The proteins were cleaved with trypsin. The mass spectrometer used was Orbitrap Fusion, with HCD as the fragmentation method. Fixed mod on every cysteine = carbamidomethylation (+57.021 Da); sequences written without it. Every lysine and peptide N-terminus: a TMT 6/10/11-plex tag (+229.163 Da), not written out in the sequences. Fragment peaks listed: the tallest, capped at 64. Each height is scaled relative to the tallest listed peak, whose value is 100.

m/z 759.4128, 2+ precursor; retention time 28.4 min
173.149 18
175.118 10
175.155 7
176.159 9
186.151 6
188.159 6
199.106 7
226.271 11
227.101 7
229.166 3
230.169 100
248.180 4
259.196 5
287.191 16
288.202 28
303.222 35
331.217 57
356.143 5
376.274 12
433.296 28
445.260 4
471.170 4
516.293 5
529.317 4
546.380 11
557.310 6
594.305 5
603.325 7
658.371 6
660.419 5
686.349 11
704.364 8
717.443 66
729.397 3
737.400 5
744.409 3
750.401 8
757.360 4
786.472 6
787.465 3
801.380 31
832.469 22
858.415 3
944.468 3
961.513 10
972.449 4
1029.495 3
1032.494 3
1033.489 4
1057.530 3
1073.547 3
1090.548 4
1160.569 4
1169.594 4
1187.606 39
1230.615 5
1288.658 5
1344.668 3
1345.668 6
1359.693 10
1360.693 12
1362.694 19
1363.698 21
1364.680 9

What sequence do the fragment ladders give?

For precursor m/z 759.4128 and charge 2+: neutral mass 1516.811 Da.

y-ion ladder, read starting at the C-terminus, from H2O plus a proton (19.018):
y1 376.274: +357.256 = K(+229.16)
y2 433.296: +57.022 = G
y3 546.380: +113.084 = L/I
y4 660.419: +114.039 = N
y5 717.443: +57.024 = G
y6 832.469: +115.026 = a mass that would fit D
y7 961.513: +129.044 = E
y8 1090.548: +129.035 = E
y9 1187.606: +97.058 = P
Remaining mass between the last y ion and MH+: 330.21 = T with the terminal +229.16

The b ions, taken from the N-terminus, build up from a proton (1.007):
b1 331.217: +330.210 = T with the terminal +229.16
b3 557.310: +226.093 = a gap, perhaps E + P
b4 686.349: +129.039 = E
b5 801.380: +115.031 = a mass that would fit D
b7 972.449: +171.069 = a gap, perhaps G + N
Difference between MH+ less water and the last b ion: 527.36 = a gap of unknown composition

Together the steps give TPEE<115.031>GNLGK, with each open stretch written as its mass. L stands for leucine or isoleucine, which have the same mass.

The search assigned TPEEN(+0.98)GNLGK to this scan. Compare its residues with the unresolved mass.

- N(+0.98): calculated 115.027, observed 115.031
The whole peptide comes to 1516.814 Da, against 1516.811 measured.

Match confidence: 99%
Marked peaks:
376.274,y1
433.296,y2
546.380,y3
660.419,y4
717.443,y5
832.469,y6
961.513,y7
1090.548,y8
1187.606,y9
594.305,y9²⁺
331.217,b1
557.310,b3
686.349,b4
801.380,b5
972.449,b7
1169.594,y9-H2O
303.222,a1
529.317,a3
750.401,precursor-H2O²⁺
199.106,int PE-CO
227.101,int PE
356.143,int PEE
471.170,int PEEN(+0.98)
230.169,tag ion